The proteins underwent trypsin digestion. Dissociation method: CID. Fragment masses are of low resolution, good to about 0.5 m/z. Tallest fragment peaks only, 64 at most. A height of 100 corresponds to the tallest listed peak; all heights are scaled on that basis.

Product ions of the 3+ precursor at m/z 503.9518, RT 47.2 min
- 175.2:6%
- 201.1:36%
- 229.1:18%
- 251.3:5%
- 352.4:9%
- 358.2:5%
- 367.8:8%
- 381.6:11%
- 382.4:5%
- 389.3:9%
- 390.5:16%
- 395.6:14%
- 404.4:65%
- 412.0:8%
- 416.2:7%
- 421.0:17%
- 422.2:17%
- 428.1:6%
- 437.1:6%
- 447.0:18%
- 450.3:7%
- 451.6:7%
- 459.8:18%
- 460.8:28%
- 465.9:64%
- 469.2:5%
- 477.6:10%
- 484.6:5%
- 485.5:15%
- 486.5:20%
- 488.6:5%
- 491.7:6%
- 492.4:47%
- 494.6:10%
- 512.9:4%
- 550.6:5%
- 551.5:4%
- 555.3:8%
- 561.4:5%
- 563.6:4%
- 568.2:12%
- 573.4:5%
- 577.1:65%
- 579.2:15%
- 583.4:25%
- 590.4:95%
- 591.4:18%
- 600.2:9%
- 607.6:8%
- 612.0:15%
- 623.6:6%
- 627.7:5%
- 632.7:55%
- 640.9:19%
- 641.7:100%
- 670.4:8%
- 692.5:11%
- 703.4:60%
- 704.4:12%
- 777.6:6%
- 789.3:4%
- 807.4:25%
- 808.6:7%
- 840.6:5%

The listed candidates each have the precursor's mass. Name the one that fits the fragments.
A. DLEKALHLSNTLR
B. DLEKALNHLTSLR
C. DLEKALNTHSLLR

A. Ion matches (b and y): 20 for A, 14 for B and 15 for C.

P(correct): 0.99
Fragment matches: y1 175.2 | a2 201.1 | b2 229.1 | y6 2+ 352.4 | b3 358.2 | y3 389.3 | b7 2+ 404.4 | y7 2+ 421.0 | b8 2+ 460.8 | y12 3+ 465.9 | y8 2+ 477.6 | y9 2+ 512.9 | b10 2+ 561.4 | y5-NH3 573.4 | y10 2+ 577.1 | y5 590.4 | y5 isotope 591.4 | b11 2+ 612.0 | y11 2+ 641.7 | b6 670.4 | y6 703.4 | y6 isotope 704.4 | b7 807.4 | b7 isotope 808.6 | y7 840.6